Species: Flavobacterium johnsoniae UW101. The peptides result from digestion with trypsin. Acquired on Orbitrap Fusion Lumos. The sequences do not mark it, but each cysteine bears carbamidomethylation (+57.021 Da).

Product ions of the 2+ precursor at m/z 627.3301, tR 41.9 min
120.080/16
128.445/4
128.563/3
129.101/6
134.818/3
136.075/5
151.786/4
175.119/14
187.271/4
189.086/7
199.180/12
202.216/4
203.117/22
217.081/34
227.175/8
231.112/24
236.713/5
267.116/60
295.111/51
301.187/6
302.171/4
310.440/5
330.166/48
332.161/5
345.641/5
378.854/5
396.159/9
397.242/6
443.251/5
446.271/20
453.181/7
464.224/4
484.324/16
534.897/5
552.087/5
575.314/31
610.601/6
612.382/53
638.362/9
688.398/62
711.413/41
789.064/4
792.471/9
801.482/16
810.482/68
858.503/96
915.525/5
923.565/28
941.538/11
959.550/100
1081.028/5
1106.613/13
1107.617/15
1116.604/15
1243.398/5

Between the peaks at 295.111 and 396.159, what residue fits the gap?
Observed 101.048, residue mass 101.048, matched to threonine (T).

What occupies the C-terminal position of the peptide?
R = arginine.

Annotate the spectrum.
175.12 y1 +R, 446.27 y4 +TLG, 575.31 y5 +E, 688.40 y6 +I, 801.48 y7 +I, 858.50 y8 +G, 959.55 y9 +T, 1106.61 y10 +F, 295.11 b2 +M(+15.99)F, 396.16 b3 +T, 453.18 b4 +G, 941.54 y9-H2O, 231.11 b2-CH4SO, 332.16 b3-CH4SO, 267.12 a2, 199.18 int(II-CO), 227.18 int(II), 120.08 immonium F, 1107.62 y10 M+1

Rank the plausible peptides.
M(+15.99)FTGIIETLGR 0.99

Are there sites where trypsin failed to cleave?
Zero.

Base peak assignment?
m/z 959.550 is labelled y9, which refers to the last 9 residues (TGIIETLGR), charge 1+.

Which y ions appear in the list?
y1, y4, y5, y6, y7, y8, y9 and y10.

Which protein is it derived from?
Riboflavin synthase (Fjoh_0650, A5FM93), residues 1 to 11.